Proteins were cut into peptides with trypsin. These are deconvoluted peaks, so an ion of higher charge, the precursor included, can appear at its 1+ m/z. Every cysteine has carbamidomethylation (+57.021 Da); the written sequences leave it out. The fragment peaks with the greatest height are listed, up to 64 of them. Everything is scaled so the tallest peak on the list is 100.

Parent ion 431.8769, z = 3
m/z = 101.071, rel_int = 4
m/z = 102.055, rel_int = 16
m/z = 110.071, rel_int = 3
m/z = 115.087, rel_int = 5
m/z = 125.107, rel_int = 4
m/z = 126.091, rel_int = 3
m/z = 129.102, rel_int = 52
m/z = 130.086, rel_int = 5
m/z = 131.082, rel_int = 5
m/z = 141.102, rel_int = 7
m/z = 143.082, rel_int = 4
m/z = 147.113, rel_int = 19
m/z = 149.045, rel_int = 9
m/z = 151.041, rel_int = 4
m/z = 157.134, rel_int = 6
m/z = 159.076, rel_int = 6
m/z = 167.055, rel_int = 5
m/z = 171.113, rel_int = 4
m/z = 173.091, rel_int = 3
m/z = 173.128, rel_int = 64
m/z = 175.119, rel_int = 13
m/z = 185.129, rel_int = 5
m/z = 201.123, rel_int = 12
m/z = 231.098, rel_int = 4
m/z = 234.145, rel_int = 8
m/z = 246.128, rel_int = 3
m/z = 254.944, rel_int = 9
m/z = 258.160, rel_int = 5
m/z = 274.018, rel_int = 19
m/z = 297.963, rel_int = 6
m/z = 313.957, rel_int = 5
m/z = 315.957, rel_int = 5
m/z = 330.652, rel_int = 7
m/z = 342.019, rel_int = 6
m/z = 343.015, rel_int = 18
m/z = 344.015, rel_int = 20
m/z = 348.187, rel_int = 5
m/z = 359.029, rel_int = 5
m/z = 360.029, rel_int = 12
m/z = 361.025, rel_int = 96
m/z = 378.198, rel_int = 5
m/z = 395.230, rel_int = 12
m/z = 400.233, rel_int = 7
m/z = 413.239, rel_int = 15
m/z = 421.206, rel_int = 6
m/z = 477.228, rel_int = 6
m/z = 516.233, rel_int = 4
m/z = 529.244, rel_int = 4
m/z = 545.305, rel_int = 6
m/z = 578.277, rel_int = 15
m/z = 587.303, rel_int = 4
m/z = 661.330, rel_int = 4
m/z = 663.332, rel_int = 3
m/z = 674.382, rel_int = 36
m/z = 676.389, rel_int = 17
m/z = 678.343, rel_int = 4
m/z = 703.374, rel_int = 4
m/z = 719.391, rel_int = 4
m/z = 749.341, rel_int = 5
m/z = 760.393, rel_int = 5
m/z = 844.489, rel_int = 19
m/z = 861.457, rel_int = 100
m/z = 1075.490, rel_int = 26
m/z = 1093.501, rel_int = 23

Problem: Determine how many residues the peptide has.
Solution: 11 amino acid residues.

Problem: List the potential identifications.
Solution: SIKEEETENSK
Certainty: 99%
Next best: none close

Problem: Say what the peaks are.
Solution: y1 (147.113), y2 (234.145), y3 (348.187), y4 (477.228), y5 (578.277), y9 (1093.501), b2 (201.123), b5 (587.303), y1-H2O (129.102), y1-NH3 (130.086), y9-H2O (1075.490), a2 (173.128), internal KEEE (516.233), E immonium (102.055)

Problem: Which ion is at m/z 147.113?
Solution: At m/z 147.113: y1, corresponding to the last residue (K), charge 1+.

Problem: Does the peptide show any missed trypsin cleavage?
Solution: Yes: after K3 (1 in all).